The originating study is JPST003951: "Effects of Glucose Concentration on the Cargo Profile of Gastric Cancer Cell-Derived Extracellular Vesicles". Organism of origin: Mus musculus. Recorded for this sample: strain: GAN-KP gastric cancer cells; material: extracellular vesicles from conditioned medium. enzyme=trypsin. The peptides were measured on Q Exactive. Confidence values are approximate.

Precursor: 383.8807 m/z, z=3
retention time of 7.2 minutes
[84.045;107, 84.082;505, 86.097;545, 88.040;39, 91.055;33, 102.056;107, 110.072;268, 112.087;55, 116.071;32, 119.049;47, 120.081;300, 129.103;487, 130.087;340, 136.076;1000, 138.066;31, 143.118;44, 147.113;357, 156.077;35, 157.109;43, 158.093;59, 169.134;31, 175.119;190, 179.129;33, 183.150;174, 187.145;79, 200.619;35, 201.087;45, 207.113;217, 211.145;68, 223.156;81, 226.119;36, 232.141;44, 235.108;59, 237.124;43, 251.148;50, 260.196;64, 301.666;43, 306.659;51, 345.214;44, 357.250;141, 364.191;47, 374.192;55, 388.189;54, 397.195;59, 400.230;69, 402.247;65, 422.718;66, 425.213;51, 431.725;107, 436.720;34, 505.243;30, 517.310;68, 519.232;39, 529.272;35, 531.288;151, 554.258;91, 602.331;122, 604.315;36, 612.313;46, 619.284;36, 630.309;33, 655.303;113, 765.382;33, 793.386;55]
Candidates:
#1 RKDETYPIK (confidence 99%)
Formula: C51H84N14O16
Calculated monoisotopic mass: 1148.6190 Da
Precursor mass error: +1.1 ppm
Bonds covered: 5 of 8
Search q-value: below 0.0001
Peak assignments: 84.045 Imm-E-H2O | 84.082 Imm-K-NH3 | 86.097 Imm-L/I | 88.040 Imm-D | 102.056 Imm-E | 112.087 Imm-R-NH3 | 129.103 y(1)-H2O | 130.087 y(1)-NH3 | 136.076 Imm-Y | 147.113 y(1) | 179.129 y(3) 2+ | 200.619 b(3) 2+ | 260.196 y(2) | 306.659 b(5)-H2O 2+ | 357.250 y(3) | 388.189 b(6)-H2O 2+ | 397.195 b(6) 2+ | 400.230 b(3) | 436.720 b(7)-H2O 2+ | 529.272 b(4) | 612.313 b(5)-H2O | 793.386 b(6)